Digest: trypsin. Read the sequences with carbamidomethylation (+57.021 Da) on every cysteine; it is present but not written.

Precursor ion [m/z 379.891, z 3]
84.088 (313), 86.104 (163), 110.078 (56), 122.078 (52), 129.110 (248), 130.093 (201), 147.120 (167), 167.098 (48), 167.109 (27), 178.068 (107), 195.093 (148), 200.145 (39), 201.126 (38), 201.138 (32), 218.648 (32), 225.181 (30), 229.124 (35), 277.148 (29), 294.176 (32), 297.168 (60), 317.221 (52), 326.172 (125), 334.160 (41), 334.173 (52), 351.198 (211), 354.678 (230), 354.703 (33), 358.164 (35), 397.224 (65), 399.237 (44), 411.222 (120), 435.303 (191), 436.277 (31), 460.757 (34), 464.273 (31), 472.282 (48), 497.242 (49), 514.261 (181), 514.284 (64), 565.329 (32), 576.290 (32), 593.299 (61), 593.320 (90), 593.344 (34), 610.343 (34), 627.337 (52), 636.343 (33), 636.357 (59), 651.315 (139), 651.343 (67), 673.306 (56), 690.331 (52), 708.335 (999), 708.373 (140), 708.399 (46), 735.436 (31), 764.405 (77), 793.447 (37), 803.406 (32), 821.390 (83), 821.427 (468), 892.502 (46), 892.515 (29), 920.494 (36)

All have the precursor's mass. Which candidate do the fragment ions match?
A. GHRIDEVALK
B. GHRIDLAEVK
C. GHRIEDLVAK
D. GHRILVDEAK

Choice C, GHRIEDLVAK.

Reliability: highly likely, 95%
Annotated peaks:
y2-NH3+: 201.126
y3+: 317.221
b3-NH3+: 334.160
b6++: 354.678
IED internal: 358.164
RIE internal: 399.237
b7++: 411.222
a4+: 436.277
b8++: 460.757
b4+: 464.273
y8++: 472.282
RIED internal: 514.261
b5-NH3+: 576.290
b5+: 593.320
b6-H2O+: 690.331
b6+: 708.335
b7-H2O+: 803.406
b7+: 821.427
a8+: 892.502
b8+: 920.494